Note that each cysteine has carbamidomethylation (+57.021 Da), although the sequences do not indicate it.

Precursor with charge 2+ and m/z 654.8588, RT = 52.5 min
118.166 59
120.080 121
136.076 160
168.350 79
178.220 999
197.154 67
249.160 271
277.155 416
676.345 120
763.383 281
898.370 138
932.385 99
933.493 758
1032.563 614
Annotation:
y5: 763.383
y7: 933.493
y8: 1032.563
b2: 277.155
a2: 249.160
immonium Y: 136.076
First choice: IYVGLSK[+114.0429]MQR
Confidence: 90%
Elemental formula: C57H97N17O16S; Monoisotopic mass: 1307.7020 Da; Bond coverage: 3 of 9; Protein: SWI/SNF-related matrix-associated actin-dependent regulator of chromatin subfamily A member 5 (SMARCA5, O60264); Order not fixed by the main ion series: I1-Y2, G4-L5, S6-R10

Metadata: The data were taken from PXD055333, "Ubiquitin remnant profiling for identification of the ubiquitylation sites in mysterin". Species: Homo sapiens. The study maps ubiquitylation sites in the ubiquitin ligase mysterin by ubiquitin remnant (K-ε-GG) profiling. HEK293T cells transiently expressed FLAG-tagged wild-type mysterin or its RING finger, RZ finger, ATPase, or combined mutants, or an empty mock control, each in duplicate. The sample: strain: HEK293T; material: cells; genotype: mysterin RING finger and ATPase mutant (H4014N/K2426A/K2775A) overexpression; extract: K-ε-GG ubiquitin remnant peptide enrichment. Protein digestion was performed with trypsin. How were the spectra acquired? On Orbitrap Fusion Lumos, using HCD.